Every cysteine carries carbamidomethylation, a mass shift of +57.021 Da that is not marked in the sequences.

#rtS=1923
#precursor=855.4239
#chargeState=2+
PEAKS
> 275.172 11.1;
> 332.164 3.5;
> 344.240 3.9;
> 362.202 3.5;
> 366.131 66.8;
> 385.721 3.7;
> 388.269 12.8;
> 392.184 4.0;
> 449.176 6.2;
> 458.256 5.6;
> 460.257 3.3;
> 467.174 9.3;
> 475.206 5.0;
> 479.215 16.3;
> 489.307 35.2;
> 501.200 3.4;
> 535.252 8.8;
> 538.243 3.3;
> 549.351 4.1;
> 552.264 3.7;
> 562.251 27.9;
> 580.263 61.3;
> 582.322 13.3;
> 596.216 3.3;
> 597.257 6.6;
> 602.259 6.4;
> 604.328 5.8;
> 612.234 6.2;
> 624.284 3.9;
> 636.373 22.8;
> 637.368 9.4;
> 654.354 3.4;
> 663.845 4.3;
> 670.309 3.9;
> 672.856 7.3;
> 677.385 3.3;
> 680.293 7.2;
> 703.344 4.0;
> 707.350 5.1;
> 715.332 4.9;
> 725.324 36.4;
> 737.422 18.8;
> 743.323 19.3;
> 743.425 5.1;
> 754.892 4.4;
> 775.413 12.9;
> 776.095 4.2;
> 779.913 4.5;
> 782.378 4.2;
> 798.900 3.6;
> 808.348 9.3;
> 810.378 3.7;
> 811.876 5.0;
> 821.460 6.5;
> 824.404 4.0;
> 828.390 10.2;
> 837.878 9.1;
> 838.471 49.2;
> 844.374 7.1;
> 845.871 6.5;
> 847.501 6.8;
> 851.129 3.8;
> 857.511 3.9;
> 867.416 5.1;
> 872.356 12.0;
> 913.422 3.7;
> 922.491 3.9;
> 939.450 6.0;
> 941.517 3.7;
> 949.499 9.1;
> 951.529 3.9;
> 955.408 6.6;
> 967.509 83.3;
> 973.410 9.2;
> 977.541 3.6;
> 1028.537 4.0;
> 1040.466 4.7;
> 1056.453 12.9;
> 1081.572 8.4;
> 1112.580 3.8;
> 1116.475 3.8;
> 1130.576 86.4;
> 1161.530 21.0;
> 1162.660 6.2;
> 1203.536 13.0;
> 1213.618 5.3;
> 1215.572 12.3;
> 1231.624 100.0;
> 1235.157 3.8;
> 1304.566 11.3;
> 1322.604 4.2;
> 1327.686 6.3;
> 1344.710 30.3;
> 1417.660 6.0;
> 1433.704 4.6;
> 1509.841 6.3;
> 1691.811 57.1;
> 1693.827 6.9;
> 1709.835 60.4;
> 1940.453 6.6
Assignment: SDYLTYETTFTLKQ (prob. 0.99)
Modifications: none; Elemental formula: C78H116N16O27; Intensity explained: 64%; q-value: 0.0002; Order not fixed by the main ion series: S1-Y3, T11-L12
Ion assignments: 275.172 y(2), 366.131 b(3), 392.184 internal DYL, 479.215 b(4), 489.307 y(4), 552.264 a(5), 562.251 b(5)-H2O, 580.263 b(5), 636.373 y(5), 663.845 y(11)-H2O 2+, 672.856 y(11) 2+, 715.332 a(6), 725.324 b(6)-H2O, 737.422 y(6), 743.323 b(6), 782.378 b(13) 2+, 838.471 y(7), 949.499 y(8)-H2O, 955.408 b(8)-H2O, 967.509 y(8), 973.410 b(8), 1056.453 b(9)-H2O, 1130.576 y(9), 1203.536 b(10)-H2O, 1213.618 y(10)-H2O, 1231.624 y(10), 1304.566 b(11)-H2O, 1327.686 y(11)-NH3, 1344.710 y(11), 1417.660 b(12)-H2O, 1709.835 precursor

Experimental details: Material from Phytophthora nicotianae was analysed. The sample: material: zoospore flagella membrane fraction; time: zoospore stage; medium: V8 liquid medium, then 2% water agar for 7 days, zoospores released in water; extract: membrane-enriched (Mem-PER), SDS-PAGE gel band in-gel tryptic digest. Protein cleavage by trypsin. Spectra were acquired on timsTOF Pro.